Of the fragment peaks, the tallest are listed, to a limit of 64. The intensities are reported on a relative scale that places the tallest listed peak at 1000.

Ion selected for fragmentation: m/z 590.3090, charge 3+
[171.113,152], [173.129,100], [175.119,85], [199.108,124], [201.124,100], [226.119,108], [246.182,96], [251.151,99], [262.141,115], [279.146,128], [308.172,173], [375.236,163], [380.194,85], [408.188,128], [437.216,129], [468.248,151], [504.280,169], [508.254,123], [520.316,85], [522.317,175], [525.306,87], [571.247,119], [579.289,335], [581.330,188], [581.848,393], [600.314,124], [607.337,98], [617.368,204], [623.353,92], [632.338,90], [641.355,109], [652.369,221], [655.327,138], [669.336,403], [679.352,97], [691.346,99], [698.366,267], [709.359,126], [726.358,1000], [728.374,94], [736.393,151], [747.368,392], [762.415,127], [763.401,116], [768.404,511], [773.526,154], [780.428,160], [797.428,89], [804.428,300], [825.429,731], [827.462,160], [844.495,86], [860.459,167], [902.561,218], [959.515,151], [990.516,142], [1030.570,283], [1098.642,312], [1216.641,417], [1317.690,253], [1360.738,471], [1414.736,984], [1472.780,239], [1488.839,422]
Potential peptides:
#1 KQFIDDLEQALYASK (confidence 0.99)
Modified residues: none
Chemical formula: C80H125N19O26
Bonds covered: 8 of 14
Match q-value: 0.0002
Precursor neutral mass: 1767.905 Da
Order taken from the database: K1-D5, Y12-A13, S14-K15
Explained peaks: y(4) at 468.25; y(5) at 581.33; y(6) at 652.37; y(7) at 780.43; b(5) at 632.34; b(6) at 747.37; b(7) at 860.46; b(13) 2+ at 768.40; y(7)-H2O at 762.42; y(7)-NH3 at 763.40

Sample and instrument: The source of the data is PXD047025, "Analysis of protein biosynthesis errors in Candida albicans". The sample originates from Candida albicans. Experimental condition: strain: T0; genotype: wild type; material: cells; medium: YPD; time: exponential phase (OD 1.0-1.5). Protease: trypsin. Measurements were performed with Q Exactive as the instrument.